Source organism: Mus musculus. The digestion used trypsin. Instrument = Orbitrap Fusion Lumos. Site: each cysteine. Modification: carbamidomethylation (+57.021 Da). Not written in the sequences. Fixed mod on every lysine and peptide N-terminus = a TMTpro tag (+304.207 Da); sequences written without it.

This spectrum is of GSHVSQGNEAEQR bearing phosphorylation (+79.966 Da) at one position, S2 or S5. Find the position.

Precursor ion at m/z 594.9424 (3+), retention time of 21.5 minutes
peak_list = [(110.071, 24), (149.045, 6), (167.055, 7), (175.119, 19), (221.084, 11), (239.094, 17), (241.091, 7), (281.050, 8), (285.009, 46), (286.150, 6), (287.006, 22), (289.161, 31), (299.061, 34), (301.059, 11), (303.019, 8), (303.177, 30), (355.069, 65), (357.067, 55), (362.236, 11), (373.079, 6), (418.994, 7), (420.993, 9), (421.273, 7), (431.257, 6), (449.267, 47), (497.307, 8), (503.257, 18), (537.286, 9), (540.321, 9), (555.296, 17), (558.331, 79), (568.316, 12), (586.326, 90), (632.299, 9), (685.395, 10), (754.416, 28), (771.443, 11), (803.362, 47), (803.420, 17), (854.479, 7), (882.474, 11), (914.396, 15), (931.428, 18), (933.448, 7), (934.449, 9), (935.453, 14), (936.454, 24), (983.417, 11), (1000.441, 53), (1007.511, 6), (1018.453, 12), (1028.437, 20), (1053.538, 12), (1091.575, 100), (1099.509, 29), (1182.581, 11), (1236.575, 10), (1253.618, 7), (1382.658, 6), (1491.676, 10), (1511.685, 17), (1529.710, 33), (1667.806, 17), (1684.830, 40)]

The site is S5: GSHVS[Phospho]QGNEAEQR. S5 accounts for b2 at 449.267, b3 at 586.326 and b4 at 685.395, which S2 cannot do.

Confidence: 0.99
Fragment matches: 110.07 is imm(H) | 175.12 is y1 | 286.15 is y2-NH3 | 303.18 is y2 | 362.24 is b1 | 421.27 is a2 | 431.26 is b2-H2O | 449.27 is b2 | 503.26 is y4 | 558.33 is a3 | 568.32 is b3-H2O | 586.33 is b3 | 632.30 is y5 | 685.40 is b4 | 754.42 is b5-H3PO4 | 803.36 is y7 | 882.47 is b6-H3PO4 | 914.40 is y8-NH3 | 931.43 is y8 | 1000.44 is y9-H3PO4 | 1053.54 is b8-H3PO4 | 1099.51 is y10-H3PO4 | 1182.58 is b9-H3PO4 | 1236.58 is y11-H3PO4 | 1253.62 is b10-H3PO4 | 1382.66 is b11-H3PO4